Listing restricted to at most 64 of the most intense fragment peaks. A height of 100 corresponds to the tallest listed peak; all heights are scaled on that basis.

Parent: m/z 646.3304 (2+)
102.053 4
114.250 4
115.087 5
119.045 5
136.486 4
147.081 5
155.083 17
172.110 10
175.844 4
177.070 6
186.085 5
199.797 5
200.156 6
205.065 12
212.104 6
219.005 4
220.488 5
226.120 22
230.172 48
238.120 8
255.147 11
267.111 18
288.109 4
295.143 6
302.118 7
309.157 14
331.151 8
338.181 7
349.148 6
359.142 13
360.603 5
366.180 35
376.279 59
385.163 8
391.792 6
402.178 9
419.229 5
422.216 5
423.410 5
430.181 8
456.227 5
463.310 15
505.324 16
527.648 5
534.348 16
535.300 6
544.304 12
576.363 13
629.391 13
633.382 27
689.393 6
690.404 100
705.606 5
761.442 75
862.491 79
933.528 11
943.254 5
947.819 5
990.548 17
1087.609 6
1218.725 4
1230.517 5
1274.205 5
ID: M[Oxidation]GPGATAGGAEK[TMT6plex], probability 0.99
Formula: C50[13C]4H91N14[15N]O19S; Explained intensity: 70%; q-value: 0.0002; Organism: Mus musculus; Order taken from the database: M1-G2
What each peak is:
376.279  y1
505.324  y2
576.363  y3
633.382  y4
690.404  y5
761.442  y6
862.491  y7
933.528  y8
990.548  y9
1087.609  y10
544.304  y10 2+
205.065  b2
302.118  b3
359.142  b4
430.181  b5
535.300  y10-H2O 2+
238.120  b3-CH4SO
295.143  b4-CH4SO
366.180  b5-CH4SO
177.070  a2
155.083  int. GP
212.104  int. GPG
226.120  int. PGA
230.172  tag ion

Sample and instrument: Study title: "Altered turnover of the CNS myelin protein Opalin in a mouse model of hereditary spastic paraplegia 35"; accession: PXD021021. Source species: Mus musculus. Recorded for this sample: material: brain myelin; mixed conditions: wild type and FA2H knockout at 6, 13 and 17 months. Digestion of the proteins employed trypsin. The mass spectrometer was LTQ Orbitrap Velos. Peaks come from MaxQuant's processed lists, in which most multiply charged fragments are given as 1+.